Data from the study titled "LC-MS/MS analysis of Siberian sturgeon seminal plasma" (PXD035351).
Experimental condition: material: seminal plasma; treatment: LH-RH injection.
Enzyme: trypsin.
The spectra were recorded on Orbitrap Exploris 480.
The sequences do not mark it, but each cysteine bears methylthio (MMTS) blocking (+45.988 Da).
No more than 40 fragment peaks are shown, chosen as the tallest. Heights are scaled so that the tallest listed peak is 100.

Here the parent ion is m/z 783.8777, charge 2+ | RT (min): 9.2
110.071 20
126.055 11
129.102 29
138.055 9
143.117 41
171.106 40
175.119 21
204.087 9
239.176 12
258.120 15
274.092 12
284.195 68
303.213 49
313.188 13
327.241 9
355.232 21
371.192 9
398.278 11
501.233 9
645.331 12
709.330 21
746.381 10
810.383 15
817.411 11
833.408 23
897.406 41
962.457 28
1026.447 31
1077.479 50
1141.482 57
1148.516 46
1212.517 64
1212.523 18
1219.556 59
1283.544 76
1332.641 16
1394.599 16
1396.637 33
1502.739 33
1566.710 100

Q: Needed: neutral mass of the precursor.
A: By the relation M = (m/z − 1.00728) × 2, M is 1565.741 Da.

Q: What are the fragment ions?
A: {"175.12": "y1+ +R", "303.21": "y2+ +K", "709.33": "y6+", "810.38": "y7+ +T", "897.41": "y8+ +S", "1026.45": "y9+ +E", "1141.48": "y10+ +D", "1212.52": "y11+ +A", "1283.54": "y12+ +A", "1396.64": "y13+ +L", "284.20": "b3+ +GIL", "355.23": "b4+ +A", "645.33": "y6-CH4SO+", "746.38": "y7-CH4SO+", "833.41": "y8-CH4SO+", "962.46": "y9-CH4SO+", "1077.48": "y10-CH4SO+", "1148.52": "y11-CH4SO+", "1219.56": "y12-CH4SO+", "1332.64": "y13-CH4SO+", "143.12": "a2+", "327.24": "a4+", "371.19": "int(LAAD)"}

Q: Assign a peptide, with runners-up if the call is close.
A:
1. GILAADESTGSM(ox)DKR (0.99)